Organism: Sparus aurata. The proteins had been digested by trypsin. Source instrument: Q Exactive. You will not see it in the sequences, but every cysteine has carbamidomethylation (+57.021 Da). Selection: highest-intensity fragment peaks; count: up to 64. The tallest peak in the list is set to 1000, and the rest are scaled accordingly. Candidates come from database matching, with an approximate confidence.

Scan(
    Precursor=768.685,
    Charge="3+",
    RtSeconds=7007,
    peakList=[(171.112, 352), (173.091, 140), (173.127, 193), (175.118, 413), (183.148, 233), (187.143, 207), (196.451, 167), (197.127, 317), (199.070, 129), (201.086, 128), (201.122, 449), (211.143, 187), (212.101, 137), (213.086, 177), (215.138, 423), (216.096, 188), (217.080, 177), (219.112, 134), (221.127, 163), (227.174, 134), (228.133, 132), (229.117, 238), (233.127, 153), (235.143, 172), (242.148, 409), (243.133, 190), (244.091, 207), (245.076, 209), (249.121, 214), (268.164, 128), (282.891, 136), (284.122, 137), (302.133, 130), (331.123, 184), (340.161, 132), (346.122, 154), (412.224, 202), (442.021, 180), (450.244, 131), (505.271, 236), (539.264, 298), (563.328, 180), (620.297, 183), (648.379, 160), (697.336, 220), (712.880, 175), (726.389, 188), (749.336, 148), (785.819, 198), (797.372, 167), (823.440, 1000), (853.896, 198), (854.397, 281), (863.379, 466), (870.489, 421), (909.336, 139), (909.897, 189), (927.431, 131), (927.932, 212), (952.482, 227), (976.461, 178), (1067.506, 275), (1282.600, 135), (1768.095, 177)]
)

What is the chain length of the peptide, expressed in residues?
19 residues.

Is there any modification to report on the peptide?
Negative.

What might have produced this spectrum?
FTEASEEDISQDEPYLQFR
Match confidence: very high

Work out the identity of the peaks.
mz,ion
175.118,y1
221.127,a2
249.121,b2
284.122,internal-TEA-H2O
302.133,internal-TEA
331.123,internal-SQD
346.122,internal-SEE
412.224,y6++
450.244,y3
563.328,y4
726.389,y5
823.440,y6
909.336,b8
952.482,y7
1067.506,y8
1282.600,y10

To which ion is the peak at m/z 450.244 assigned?
m/z 450.244 represents y3, namely the last 3 residues (QFR), charge 1+.